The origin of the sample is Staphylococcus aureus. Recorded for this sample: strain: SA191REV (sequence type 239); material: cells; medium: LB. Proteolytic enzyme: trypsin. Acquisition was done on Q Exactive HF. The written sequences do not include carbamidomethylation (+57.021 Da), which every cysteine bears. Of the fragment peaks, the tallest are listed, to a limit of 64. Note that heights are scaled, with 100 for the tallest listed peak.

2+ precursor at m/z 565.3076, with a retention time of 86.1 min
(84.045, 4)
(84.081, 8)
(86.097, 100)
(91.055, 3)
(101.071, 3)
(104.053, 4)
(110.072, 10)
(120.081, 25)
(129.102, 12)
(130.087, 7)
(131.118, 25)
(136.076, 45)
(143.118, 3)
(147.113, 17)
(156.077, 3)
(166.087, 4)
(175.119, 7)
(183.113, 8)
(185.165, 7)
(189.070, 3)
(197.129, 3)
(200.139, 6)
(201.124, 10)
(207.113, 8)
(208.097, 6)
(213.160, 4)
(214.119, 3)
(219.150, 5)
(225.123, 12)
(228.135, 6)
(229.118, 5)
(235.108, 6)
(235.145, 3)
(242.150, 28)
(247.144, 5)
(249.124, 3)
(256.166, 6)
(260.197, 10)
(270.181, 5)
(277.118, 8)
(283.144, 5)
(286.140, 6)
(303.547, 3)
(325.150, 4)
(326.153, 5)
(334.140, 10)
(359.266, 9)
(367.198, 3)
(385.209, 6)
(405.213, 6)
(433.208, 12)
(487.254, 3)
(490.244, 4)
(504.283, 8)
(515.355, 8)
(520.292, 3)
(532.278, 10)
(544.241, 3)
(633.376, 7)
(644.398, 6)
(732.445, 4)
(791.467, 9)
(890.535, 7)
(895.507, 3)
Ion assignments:
  175.119 y1
  520.292 y4
  633.376 y5
  732.445 y6
  895.507 y7
  235.108 b2
  207.113 a2
  86.097 imm. L/I
  104.053 imm. M
  136.076 imm. Y
First choice: YAYVITMLR - very strong, 99%
Modified residues: none
Formula: C53H84N12O13S
Precursor mass error: +0.4 ppm
Intensity explained: 32%
Neutral mass: 1128.601 Da
Residues whose order the peaks leave open: Y1-A2, T6-L8